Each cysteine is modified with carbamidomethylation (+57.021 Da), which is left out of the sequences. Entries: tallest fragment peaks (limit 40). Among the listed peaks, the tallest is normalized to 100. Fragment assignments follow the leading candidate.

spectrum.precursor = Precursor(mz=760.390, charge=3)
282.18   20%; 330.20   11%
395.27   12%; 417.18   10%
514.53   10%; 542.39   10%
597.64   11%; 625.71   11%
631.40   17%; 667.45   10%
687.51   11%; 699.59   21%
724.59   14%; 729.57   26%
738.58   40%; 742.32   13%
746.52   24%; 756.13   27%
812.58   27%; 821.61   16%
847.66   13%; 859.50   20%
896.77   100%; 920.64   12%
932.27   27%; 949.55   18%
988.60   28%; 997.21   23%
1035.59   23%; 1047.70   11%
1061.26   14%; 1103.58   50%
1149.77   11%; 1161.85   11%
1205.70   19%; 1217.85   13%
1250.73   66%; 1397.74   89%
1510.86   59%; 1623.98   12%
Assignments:
631.40  y6
746.52  y7 +D
859.50  y8 +I
988.60  y9 +E
1103.58  y10 +D
1250.73  y11 +F
625.71  y11++
1397.74  y12 +F
699.59  y12++
1510.86  y13 +I
756.13  y13++
1623.98  y14 +I
812.58  y14++
542.39  y14+++
896.77  y16++ +PA
932.27  y17++ +A
1061.26  y19++ +EE
417.18  b4
Peptide: ASEEAPAIIFFDEIDSIAGKR (prob. 0.99)
Mods: none | Formula: C102H159N25O34 | Intensity explained: 64% | Backbone bonds with an ion: 12 of 20 | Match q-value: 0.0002 | Observed mass: 2278.148 Da | Stretches of unproven order: A1-S2, P6-A7, S16-R21

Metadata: Protein digestion was performed with trypsin. These spectra were measured on Orbitrap Fusion Lumos. The fragment scans are low resolution (about ±0.5 m/z).